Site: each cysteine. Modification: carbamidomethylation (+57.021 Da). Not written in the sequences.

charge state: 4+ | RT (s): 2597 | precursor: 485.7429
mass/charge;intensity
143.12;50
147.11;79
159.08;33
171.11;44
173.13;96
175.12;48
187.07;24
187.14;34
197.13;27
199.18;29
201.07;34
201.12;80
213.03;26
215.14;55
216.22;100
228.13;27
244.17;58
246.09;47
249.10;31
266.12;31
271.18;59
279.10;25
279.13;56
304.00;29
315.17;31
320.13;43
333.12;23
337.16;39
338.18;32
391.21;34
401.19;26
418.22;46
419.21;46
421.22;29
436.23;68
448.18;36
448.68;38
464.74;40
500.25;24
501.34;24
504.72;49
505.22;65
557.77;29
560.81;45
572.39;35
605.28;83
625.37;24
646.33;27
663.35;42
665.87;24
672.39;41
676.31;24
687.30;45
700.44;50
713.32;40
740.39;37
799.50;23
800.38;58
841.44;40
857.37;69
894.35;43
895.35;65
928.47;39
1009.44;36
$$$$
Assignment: QHAVINYDASTDEHLVK
Certainty: 99%
Runners-up: none
Chemical formula: C84H130N24O29 | Mass error: -0.5 ppm | Backbone bonds with an ion: 11 of 16 | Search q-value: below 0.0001 | Taxon: Bos taurus | Precursor neutral mass: 1938.942 Da | Residues whose order the peaks leave open: Q1-H2, I5-N6, E13-V16
Fragment ions:
147.11: y1
436.23: b4
419.21: b4-NH3
418.22: b4-H2O
320.13: b3-NH3
663.35: b6
841.44: y7
464.74: y8^2+
337.16: b3
928.47: y8
740.39: y6
266.12: b2
249.10: b2-NH3
421.22: y7^2+
557.77: y10^2+
646.33: b6-NH3
500.25: y9^2+
625.37: y5

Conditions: Sample source (organism): Bos taurus. Experimental condition: material: testes parenchyma. Protease: trypsin. Mass spectrometer: Q Exactive. Fragmentation method: HCD.